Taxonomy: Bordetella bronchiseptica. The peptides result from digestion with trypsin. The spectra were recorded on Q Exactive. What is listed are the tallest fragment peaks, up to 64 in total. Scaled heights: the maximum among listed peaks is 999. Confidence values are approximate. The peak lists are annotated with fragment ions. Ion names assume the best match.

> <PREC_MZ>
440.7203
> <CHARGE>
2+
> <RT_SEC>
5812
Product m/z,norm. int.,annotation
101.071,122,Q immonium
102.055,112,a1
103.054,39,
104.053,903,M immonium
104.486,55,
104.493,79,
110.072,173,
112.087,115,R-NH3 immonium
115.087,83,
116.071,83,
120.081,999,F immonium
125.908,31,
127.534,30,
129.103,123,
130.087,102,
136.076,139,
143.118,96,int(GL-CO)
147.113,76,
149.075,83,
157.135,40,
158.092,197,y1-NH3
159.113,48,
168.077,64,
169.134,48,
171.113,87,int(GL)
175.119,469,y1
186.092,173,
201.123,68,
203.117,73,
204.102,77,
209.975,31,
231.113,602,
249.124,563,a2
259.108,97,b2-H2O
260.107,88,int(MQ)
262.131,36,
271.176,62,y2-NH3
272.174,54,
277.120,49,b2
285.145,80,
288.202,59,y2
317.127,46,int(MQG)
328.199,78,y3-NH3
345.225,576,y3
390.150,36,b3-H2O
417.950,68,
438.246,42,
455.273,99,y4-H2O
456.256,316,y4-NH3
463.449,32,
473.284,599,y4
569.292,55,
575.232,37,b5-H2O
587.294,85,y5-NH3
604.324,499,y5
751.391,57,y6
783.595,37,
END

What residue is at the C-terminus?
Residue: arginine (R).

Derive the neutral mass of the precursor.
879.426 Da [(m/z − 1.00728) × 2].

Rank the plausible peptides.
EFMQGLR
Confidence: high, 99%

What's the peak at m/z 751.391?
mz=751.391; ion=y6; description=the last 6 residues (FMQGLR), charge 1+

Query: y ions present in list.
y1, y2, y3, y4, y5 and y6.

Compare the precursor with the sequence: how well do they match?
Referenced to the computed m/z of 440.7209, the error is -1.4 ppm.

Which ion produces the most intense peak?
m/z 120.081 is assigned as F immonium, that is, the immonium ion of phenylalanine.